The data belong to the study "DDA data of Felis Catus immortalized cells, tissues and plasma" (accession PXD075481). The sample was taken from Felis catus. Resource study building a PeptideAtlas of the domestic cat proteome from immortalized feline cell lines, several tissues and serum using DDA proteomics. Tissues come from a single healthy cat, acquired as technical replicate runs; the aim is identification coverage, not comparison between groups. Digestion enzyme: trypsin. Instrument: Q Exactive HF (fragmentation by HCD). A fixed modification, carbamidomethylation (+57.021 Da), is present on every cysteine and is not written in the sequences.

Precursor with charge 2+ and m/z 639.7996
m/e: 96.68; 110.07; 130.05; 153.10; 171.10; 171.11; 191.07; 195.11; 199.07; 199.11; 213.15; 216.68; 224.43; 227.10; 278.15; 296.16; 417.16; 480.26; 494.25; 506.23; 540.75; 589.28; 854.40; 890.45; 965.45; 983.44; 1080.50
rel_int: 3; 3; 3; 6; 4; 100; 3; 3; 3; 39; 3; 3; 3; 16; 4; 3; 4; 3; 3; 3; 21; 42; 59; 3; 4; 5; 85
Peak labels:
- 171.11: a2
- 191.07: y2
- 195.11: internal PP
- 199.11: b2
- 227.10: internal PE
- 278.15: b3-H2O
- 296.16: b3
- 417.16: y4
- 480.26: b9 2+
- 540.75: y10 2+
- 589.28: y11 2+
- 854.40: y8
- 965.45: y9-H2O
- 983.44: y9
- 1080.50: y10
Top candidate: TPPEPRPSPEGD (confident, 99%)
Modified residues: none | Elemental formula: C54H83N15O21 | Calculated mass: 1277.5888 Da | Bond coverage: 7 of 11 | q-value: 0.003 | Protein: MAP7 domain containing 1 (MAP7D1, A0ABI7YBN2) | Organism: Felis catus | Measured neutral mass: 1277.585 Da | Residues the ladder does not order: P5-S8, G11-D12